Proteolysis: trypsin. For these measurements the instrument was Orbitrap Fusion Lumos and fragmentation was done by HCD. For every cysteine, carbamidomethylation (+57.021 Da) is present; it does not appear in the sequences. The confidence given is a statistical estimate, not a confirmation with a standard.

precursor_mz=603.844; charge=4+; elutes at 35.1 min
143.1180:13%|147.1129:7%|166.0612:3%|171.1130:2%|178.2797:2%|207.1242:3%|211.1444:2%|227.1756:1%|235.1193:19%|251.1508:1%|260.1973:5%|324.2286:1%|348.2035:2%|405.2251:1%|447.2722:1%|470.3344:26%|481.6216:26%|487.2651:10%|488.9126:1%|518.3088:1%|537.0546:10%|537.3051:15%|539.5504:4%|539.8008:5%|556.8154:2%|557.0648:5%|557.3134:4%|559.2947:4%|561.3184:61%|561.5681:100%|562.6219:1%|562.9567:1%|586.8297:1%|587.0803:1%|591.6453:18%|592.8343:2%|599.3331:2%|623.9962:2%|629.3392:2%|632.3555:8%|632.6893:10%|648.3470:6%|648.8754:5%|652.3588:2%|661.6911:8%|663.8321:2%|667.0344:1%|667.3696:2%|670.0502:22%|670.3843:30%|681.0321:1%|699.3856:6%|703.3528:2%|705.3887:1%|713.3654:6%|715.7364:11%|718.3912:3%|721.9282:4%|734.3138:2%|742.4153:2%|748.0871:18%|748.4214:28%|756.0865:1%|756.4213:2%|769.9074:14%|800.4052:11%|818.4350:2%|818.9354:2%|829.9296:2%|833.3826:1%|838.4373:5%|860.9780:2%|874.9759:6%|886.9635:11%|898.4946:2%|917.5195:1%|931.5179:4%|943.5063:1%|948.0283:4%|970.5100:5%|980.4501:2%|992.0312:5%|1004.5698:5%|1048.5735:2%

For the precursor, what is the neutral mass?
That works out to 2411.347 Da: (m/z − 1.00728) × 4.

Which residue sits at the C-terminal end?
Lysine, symbol K.

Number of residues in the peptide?
It contains 21 residues.

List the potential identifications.
GIPHLVTHDARTIRYPDPLIK
Chance of being right: 0.99

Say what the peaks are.
147.1129 (y1), 260.1973 (y2), 470.3344 (y4), 721.9282 (y12²⁺), 481.6216 (y12³⁺), 898.4946 (y15²⁺), 948.0283 (y16²⁺), 632.3555 (y16³⁺), 1004.5698 (y17²⁺), 670.0502 (y17³⁺), 715.7364 (y18³⁺), 537.0546 (y18⁴⁺), 748.0871 (y19³⁺), 561.3184 (y19⁴⁺), 171.1130 (b2), 405.2251 (b4), 518.3088 (b5), 970.5100 (b9), 599.3331 (b11²⁺), 648.3470 (b17³⁺), 718.3912 (b19³⁺), 756.0865 (b20³⁺), 143.1180 (a2), 324.2286 (int(PLI)), 348.2035 (int(IPH)), 447.2722 (int(PHLV)), 537.3051 (y18⁴⁺ M+1), 561.5681 (y19⁴⁺ M+1), 632.6893 (y16³⁺ M+1), 670.3843 (y17³⁺ M+1), 748.4214 (y19³⁺ M+1), 756.4213 (b20³⁺ M+1)